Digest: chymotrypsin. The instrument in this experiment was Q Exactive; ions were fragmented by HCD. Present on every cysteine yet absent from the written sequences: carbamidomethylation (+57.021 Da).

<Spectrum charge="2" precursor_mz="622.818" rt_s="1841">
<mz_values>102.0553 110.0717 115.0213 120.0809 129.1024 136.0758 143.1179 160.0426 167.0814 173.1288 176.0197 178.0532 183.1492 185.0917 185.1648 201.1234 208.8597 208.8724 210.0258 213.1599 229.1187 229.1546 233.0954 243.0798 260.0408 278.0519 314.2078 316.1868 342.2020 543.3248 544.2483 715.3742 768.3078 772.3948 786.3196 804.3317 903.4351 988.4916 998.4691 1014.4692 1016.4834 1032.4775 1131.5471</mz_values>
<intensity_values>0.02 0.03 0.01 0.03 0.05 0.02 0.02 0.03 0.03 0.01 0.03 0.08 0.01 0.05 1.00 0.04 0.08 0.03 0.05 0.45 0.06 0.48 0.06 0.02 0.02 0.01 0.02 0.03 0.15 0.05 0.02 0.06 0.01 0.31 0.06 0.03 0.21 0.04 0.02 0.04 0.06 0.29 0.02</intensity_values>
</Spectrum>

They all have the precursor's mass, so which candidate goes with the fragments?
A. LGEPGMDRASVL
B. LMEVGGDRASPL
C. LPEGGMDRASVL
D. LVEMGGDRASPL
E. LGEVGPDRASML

LVEMGGDRASPL, candidate D. Ion types: b and y; matched: 2 for A, 7 for B, 2 for C, 11 for D and 1 for E.

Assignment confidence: 99%
Peaks accounted for: 102.0553 [imm(E)] | 167.0814 [int. SP-H2O] | 185.0917 [int. SP] | 185.1648 [a2] | 201.1234 [int. VE-CO] | 213.1599 [b2] | 229.1187 [int. VE] | 229.1546 [y2] | 314.2078 [a3] | 316.1868 [y3] | 342.2020 [b3] | 543.3248 [y5] | 715.3742 [y7] | 772.3948 [y8] | 903.4351 [y9] | 988.4916 [a10] | 998.4691 [b10-H2O] | 1014.4692 [y10-H2O] | 1016.4834 [b10] | 1032.4775 [y10] | 1131.5471 [y11]